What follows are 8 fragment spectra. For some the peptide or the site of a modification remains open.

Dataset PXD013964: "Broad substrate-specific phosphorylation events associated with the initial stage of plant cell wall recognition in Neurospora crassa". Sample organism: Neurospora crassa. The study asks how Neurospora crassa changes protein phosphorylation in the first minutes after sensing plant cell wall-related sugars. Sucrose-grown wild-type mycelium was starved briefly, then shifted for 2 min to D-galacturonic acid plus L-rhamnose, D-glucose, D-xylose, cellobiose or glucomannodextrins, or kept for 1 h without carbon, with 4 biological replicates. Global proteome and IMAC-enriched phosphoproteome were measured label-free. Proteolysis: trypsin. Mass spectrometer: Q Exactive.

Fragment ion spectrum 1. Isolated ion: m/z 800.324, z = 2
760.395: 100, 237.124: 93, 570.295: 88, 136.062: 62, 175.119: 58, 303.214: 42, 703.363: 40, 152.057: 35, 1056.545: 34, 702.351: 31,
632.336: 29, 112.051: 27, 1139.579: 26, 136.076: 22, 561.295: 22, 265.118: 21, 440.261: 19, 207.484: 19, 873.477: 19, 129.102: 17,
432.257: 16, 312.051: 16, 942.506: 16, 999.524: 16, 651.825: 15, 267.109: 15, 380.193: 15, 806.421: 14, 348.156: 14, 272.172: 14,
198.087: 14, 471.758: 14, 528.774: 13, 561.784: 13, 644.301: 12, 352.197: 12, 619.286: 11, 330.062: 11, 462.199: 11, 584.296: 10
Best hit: TYT[Phospho]GGS[Phospho]IGAAEEKR
ID confidence: firm
Calculated monoisotopic mass: 1598.6379 Da
Bond coverage: 8 of 13
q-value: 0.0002
Taxon: Neurospora crassa
Neutral mass: 1598.633 Da
Fragment ions:
* 175.119 = y1
* 303.214 = y2
* 432.257 = y3
* 561.295 = y4
* 632.336 = y5
* 760.395 = y7
* 873.477 = y8
* 265.118 = b2
* 942.506 = y9-H3PO4
* 471.758 = y9-H3PO4²⁺
* 999.524 = y10-H3PO4
* 1056.545 = y11-H3PO4
* 528.774 = y11-H3PO4²⁺
* 619.286 = y12-H3PO4²⁺
* 348.156 = b3-H3PO4
* 462.199 = b5-H3PO4
* 237.124 = a2
* 136.076 = imm(Y)

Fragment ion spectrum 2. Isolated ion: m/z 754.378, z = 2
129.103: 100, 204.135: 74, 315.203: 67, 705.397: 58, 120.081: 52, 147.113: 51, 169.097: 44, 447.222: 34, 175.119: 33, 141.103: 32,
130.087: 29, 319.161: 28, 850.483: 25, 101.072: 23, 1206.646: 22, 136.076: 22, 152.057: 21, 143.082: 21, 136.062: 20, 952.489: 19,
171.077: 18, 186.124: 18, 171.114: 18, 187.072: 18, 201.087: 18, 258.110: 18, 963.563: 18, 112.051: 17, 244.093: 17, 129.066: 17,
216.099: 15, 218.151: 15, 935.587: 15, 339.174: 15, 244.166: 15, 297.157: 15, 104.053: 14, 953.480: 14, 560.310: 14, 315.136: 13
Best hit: [Acetyl]-AS[Phospho]RPTVTIIGADGK
ID confidence: speculative
Not ruled out: [Acetyl]-ASRPT[Phospho]VTIIGADGK, speculative; [Acetyl]-ASRPTVT[Phospho]IIGADGK, speculative
Taxon: Neurospora crassa
Neutral mass: 1506.741 Da
Fragment ions for the first candidate:
* 147.113 = y1
* 204.135 = y2
* 319.161 = y3
* 447.222 = y5
* 560.310 = y6
* 129.103 = y1-H2O
* 130.087 = y1-NH3
* 186.124 = y2-H2O
* 339.174 = b3-H3PO4
* 850.483 = b8-H3PO4
* 963.563 = b9-H3PO4
* 1206.646 = b12-H3PO4
* 705.397 = precursor-H3PO4²⁺
* 244.093 = internal-GAD

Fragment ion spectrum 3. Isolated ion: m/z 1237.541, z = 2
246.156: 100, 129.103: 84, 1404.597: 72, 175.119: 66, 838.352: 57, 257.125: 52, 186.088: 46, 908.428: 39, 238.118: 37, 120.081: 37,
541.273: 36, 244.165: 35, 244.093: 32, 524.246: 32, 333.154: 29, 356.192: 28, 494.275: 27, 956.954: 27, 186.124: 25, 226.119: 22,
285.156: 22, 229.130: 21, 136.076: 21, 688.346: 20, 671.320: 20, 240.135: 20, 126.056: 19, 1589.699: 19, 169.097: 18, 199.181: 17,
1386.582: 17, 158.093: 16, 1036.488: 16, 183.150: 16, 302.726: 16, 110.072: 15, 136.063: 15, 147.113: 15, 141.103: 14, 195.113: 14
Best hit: NAAVNAFVGKPPSTS[Phospho]DGMSMADAR
ID confidence: tentative
Not ruled out: NAAVNAFVGKPPS[Phospho]TSDGMSMADAR, speculative; NAAVNAFVGKPPST[Phospho]SDGMSMADAR, speculative
Taxon: Neurospora crassa
Neutral mass: 2473.067 Da
Fragment ions for the first candidate:
* 175.119 = y1
* 246.156 = y2
* 838.352 = y8
* 186.088 = b2
* 257.125 = b3
* 356.192 = b4
* 541.273 = b6
* 688.346 = b7
* 1404.597 = y14-H3PO4
* 1589.699 = y16-H3PO4
* 524.246 = b6-NH3
* 671.320 = b7-NH3
* 158.093 = a2
* 229.130 = a3
* 186.124 = internal-GK
* 195.113 = internal-PP
* 285.156 = internal-AVN
* 333.154 = internal-NAF
* 120.081 = imm(F)

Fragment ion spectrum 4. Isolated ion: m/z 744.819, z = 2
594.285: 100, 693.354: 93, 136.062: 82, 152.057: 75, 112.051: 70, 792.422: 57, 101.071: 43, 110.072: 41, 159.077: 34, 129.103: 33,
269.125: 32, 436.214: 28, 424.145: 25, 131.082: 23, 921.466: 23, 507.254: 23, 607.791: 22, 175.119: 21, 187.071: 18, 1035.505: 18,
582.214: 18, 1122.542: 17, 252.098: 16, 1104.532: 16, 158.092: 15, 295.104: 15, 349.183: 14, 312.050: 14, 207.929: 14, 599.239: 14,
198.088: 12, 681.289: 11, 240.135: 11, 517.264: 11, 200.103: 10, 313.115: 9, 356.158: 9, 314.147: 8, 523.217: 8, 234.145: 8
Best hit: SAQS[Phospho]NEVVSASSSR
ID confidence: fair
Not ruled out: S[Phospho]AQSNEVVSASSSR, speculative
Taxon: Neurospora crassa
Neutral mass: 1487.623 Da
Fragment ions for the first candidate:
* 175.119 = y1
* 349.183 = y3
* 436.214 = y4
* 507.254 = y5
* 594.285 = y6
* 693.354 = y7
* 792.422 = y8
* 921.466 = y9
* 1035.505 = y10
* 159.077 = b2
* 158.092 = y1-NH3
* 1104.532 = y11-H3PO4
* 269.125 = b3-H2O
* 356.158 = b4-H3PO4
* 599.239 = b6-H3PO4
* 131.082 = a2
* 200.103 = internal-AQ
* 101.071 = imm(Q)

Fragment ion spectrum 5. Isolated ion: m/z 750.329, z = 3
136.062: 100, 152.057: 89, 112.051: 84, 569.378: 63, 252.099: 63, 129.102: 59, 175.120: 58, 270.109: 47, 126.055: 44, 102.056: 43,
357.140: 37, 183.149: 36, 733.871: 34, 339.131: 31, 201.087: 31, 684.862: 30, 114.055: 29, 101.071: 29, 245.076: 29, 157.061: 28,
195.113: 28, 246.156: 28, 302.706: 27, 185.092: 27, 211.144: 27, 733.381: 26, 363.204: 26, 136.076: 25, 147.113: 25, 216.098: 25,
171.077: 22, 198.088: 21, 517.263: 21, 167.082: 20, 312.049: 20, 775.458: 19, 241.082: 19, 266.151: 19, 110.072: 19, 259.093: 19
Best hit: QSDEEETSQVNEHS[Phospho]PLLAR
ID confidence: good
Calculated monoisotopic mass: 2247.9645 Da
Bond coverage: 4 of 18
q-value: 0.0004
Taxon: Neurospora crassa
Neutral mass: 2247.965 Da
Fragment ions:
* 175.120 = y1
* 246.156 = y2
* 569.378 = y5
* 216.098 = b2
* 775.458 = y7-H3PO4
* 198.088 = b2-H2O
* 101.071 = a1
* 102.056 = imm(E)
* 110.072 = imm(H)

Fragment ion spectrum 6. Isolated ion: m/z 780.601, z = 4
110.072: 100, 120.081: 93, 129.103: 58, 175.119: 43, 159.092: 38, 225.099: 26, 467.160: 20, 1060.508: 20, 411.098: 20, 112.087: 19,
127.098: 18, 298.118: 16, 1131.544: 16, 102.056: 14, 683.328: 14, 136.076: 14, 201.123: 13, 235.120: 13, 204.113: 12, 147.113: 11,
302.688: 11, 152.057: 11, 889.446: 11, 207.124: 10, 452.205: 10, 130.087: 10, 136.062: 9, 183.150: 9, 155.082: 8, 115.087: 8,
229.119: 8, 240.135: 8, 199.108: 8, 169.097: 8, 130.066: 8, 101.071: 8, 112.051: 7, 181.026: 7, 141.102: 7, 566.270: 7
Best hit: WQHSPDGMVHS[Phospho]PTLTPHAGAQEEENKR
ID confidence: speculative
Not ruled out: WQHS[Phospho]PDGMVHSPTLTPHAGAQEEENKR, speculative
Neutral mass: 3118.375 Da
Fragment ions for the first candidate:
* 175.119 = y1
* 1060.508 = y9
* 1131.544 = y10
* 566.270 = y10²⁺
* 683.328 = y12²⁺
* 889.446 = y16²⁺
* 452.205 = b3
* 298.118 = b2-NH3
* 101.071 = imm(Q)
* 102.056 = imm(E)
* 110.072 = imm(H)
* 112.087 = imm(R-NH3)
* 159.092 = imm(W)

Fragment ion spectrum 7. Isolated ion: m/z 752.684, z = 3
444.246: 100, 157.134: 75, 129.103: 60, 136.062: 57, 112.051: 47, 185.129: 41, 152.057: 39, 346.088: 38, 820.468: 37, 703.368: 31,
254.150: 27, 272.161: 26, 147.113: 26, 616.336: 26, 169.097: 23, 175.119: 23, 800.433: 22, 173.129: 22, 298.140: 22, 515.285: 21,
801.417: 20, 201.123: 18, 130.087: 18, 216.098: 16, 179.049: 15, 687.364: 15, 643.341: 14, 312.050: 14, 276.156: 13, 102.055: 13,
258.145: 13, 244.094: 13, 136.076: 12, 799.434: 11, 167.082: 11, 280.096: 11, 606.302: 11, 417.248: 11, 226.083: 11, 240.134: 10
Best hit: ALSLAS[Phospho]TKGGSSDAENATAPAEK
ID confidence: speculative
Not ruled out: ALSLASTKGGSS[Phospho]DAENATAPAEK, speculative; ALSLASTKGGS[Phospho]SDAENATAPAEK, speculative; ALSLAST[Phospho]KGGSSDAENATAPAEK, speculative
Taxon: Neurospora crassa
Neutral mass: 2255.030 Da
Fragment ions for the first candidate:
* 147.113 = y1
* 276.156 = y2
* 444.246 = y4
* 515.285 = y5
* 258.145 = y5²⁺
* 616.336 = y6
* 687.364 = y7
* 801.417 = y8
* 185.129 = b2
* 272.161 = b3
* 129.103 = y1-H2O
* 130.087 = y1-NH3
* 254.150 = b3-H2O
* 157.134 = a2
* 169.097 = internal-AP
* 173.129 = internal-LS-CO
* 201.123 = internal-LS
* 216.098 = internal-EN-CO
* 226.083 = internal-EN-H2O
* 240.134 = internal-APA
* 244.094 = internal-EN
* 298.140 = internal-PAE
* 102.055 = imm(E)

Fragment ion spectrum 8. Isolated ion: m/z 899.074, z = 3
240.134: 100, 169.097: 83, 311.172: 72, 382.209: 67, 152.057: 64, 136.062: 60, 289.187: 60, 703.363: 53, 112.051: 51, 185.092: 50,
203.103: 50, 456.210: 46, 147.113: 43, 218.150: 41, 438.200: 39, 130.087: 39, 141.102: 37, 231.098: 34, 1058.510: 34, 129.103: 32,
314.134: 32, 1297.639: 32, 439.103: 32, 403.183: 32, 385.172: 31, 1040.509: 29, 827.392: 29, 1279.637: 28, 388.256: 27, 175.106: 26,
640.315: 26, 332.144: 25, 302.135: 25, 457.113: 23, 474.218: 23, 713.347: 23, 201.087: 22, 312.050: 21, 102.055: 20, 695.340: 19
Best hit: TTEAAPAAAASTEQPAASS[Phospho]AQGEEVAAK
ID confidence: tentative
Not ruled out: TTEAAPAAAASTEQPAAS[Phospho]SAQGEEVAAK, tentative
Taxon: Neurospora crassa
Neutral mass: 2694.200 Da
Fragment ions for the first candidate:
* 147.113 = y1
* 218.150 = y2
* 289.187 = y3
* 388.256 = y4
* 703.363 = y7
* 203.103 = b2
* 332.144 = b3
* 403.183 = b4
* 474.218 = b5
* 713.347 = b8
* 129.103 = y1-H2O
* 130.087 = y1-NH3
* 1058.510 = y11-H3PO4
* 1297.639 = y14-H3PO4
* 185.092 = b2-H2O
* 314.134 = b3-H2O
* 385.172 = b4-H2O
* 456.210 = b5-H2O
* 695.340 = b8-H2O
* 175.106 = a2
* 141.102 = internal-AP-CO
* 169.097 = internal-AP
* 201.087 = internal-EA
* 231.098 = internal-TE
* 240.134 = internal-AAP
* 302.135 = internal-TEA
* 311.172 = internal-AAPA
* 382.209 = internal-PAAAA
* 102.055 = imm(E)